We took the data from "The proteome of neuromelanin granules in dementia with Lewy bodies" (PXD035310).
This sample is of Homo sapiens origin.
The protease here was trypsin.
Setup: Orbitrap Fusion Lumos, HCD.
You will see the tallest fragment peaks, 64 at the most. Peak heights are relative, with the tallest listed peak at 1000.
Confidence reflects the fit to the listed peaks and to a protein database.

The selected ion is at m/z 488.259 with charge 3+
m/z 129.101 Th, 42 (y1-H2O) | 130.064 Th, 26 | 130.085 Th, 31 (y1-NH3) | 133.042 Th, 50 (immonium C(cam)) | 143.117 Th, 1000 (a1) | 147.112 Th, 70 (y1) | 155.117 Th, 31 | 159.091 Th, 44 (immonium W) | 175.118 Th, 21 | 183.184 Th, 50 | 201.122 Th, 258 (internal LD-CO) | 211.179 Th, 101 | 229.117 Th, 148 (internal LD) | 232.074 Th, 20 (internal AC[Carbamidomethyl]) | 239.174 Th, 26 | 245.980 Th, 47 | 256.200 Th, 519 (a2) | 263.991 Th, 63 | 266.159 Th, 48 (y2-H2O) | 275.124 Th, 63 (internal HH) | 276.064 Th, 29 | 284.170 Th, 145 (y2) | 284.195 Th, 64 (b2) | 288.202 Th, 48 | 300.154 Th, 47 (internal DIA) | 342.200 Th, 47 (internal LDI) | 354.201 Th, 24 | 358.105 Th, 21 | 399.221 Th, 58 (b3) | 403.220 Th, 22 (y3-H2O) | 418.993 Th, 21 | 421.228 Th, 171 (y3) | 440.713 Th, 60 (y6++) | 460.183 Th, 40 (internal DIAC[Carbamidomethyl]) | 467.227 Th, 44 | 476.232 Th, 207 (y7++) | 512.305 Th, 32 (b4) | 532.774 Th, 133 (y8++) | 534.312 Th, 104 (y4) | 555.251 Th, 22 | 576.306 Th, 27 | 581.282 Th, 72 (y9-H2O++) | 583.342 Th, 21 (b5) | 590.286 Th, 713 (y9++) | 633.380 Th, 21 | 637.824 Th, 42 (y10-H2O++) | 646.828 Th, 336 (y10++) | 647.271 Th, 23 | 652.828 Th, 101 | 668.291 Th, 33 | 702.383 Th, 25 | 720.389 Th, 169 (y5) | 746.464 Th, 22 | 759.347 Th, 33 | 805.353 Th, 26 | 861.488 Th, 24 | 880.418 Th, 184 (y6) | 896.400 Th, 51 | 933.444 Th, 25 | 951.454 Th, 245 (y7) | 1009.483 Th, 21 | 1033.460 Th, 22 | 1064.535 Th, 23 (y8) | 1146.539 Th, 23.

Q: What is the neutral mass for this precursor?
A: 1461.755 Da, from (m/z − 1.00728) × 3.

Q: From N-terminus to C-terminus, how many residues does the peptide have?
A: Its length is 11 residues.

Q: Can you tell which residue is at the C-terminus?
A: It is lysine (K).

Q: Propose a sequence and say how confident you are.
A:
* [Carbamidomethyl]-LLDIAC[Carbamidomethyl]WIHHK: probable, 85%

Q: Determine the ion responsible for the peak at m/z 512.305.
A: m/z 512.305 = b4; the first 4 residues (LLDI), charge 1+.

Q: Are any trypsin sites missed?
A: No missed cleavages.

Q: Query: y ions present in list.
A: y1, y2, y3, y4, y5, y6, y7, y8, y9 and y10.

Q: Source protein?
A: Cathepsin D (CTSD, P07339), residues 112 to 122.